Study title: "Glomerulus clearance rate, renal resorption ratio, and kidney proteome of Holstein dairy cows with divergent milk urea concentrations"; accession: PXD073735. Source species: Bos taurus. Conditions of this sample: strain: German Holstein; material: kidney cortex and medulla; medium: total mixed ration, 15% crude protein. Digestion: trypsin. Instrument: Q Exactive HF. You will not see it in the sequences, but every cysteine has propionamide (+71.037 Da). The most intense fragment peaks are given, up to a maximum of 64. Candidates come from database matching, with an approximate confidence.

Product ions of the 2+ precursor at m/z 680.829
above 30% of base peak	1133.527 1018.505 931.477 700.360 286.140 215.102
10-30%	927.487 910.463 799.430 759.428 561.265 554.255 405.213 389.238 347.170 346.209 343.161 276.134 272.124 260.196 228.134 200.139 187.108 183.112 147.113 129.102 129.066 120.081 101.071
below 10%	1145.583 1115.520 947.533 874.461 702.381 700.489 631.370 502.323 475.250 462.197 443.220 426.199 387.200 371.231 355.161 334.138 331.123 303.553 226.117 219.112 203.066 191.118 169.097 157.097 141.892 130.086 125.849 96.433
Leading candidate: AGVDSGDGAELELK [0.90]
Mods: none
Calculated monoisotopic mass: 1359.6518 Da
Protein match: Nestin (NES, A0AAA9SDR8)
Residues: 1138-1151
Fragment assignments: y1 +K at 147.113; y2 +L at 260.196; y3 +E at 389.238; y4 +L at 502.323; y5 +E at 631.370; y7 +GA at 759.428; y8 +D at 874.461; y9 +G at 931.477; y10 +S at 1018.505; y11 +D at 1133.527; b2 +AG at 129.066; b3 +V at 228.134; b4 +D at 343.161; y1-H2O at 129.102; y1-NH3 at 130.086; y3-H2O at 371.231; y11-H2O at 1115.520; a2 at 101.071; a3 at 200.139; internal GVD at 272.124